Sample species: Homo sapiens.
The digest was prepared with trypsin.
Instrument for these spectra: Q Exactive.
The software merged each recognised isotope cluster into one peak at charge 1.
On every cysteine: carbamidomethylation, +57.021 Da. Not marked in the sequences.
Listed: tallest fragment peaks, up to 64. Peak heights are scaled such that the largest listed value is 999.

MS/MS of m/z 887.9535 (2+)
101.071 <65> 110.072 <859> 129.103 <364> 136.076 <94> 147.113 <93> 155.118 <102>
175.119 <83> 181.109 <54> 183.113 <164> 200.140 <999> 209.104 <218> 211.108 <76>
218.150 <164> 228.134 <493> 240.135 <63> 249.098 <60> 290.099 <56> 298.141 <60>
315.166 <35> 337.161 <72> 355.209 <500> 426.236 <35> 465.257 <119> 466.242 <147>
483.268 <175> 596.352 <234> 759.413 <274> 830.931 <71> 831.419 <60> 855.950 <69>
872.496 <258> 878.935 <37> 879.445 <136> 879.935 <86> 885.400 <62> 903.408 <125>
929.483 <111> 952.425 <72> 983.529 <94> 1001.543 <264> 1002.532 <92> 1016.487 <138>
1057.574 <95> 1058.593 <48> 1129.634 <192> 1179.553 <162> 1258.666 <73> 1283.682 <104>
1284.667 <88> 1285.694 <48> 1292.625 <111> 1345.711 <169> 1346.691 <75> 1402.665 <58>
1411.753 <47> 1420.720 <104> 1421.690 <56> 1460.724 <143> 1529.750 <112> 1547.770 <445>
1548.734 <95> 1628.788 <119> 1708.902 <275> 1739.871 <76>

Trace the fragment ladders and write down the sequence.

The 2+ precursor at m/z 887.9535 corresponds to a neutral mass of 1773.892 Da.

Stepping through the y ions from the C-terminus, beginning from water plus a proton (19.018):
y1 147.113: +128.095 = K
y2 218.150: +71.037 = A
y3 355.209: +137.059 = H
y4 483.268: +128.059 = Q
y5 596.352: +113.084 = L/I
y6 759.413: +163.061 = Y
y7 872.496: +113.083 = L/I
y8 1001.543: +129.047 = E
y9 1129.634: +128.091 = K
y10 1258.666: +129.032 = E
y11 1345.711: +87.045 = S
y12 1460.724: +115.013 = D
y13 1547.770: +87.046 = S
Last y -> MH+ (whole peptide): 227.13 = a gap (could be A + R, or L/I + N, or Q + V, in either order)

b ions: N-terminus first, starting mass one proton (1.007):
b2 228.134: +227.127 = a gap (could be A + R, or L/I + N, or Q + V, in either order)
b3 315.166: +87.032 = S
b ion 903.408: +588.242 = a gap of unknown composition
b ion 1016.487: +113.079 = L/I
b ion 1179.553: +163.066 = Y
b ion 1292.625: +113.072 = L/I
b ion 1628.788: +336.163 = a gap of unknown composition
The whole peptide (MH+ - H2O) lies 128.10 above the last b ion, matching K

Sequence with mass gaps: {227.127}SDSEKELYLQHAK. L stands for leucine or isoleucine, which have the same mass.

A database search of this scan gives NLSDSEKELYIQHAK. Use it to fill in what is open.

Gap 227.127 -> NL (227.127)
Its calculated mass is 1773.890 Da, and the precursor gives 1773.892.

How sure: 99%
Ions assigned: 101.071 = imm. Q, 110.072 = imm. H, 129.103 = y(1)-H2O, 136.076 = imm. Y, 147.113 = y(1), 181.109 = internal HA-CO, 200.140 = a(2), 209.104 = internal HA, 211.108 = b(2)-NH3, 218.150 = y(2), 228.134 = b(2), 290.099 = internal SDS, 298.141 = b(3)-NH3, 315.166 = b(3), 337.161 = internal QHA, 355.209 = y(3), 465.257 = y(4)-H2O, 466.242 = y(4)-NH3, 483.268 = y(4), 596.352 = y(5), 759.413 = y(6), 830.931 = y(14)++, 872.496 = y(7), 879.445 = parent-NH3++, 885.400 = b(8)-H2O, 903.408 = b(8), 983.529 = y(8)-H2O, 1001.543 = y(8), 1016.487 = b(9), 1129.634 = y(9), 1179.553 = b(10), 1258.666 = y(10), 1292.625 = b(11), 1345.711 = y(11), 1460.724 = y(12), 1529.750 = y(13)-H2O, 1547.770 = y(13), 1628.788 = b(14)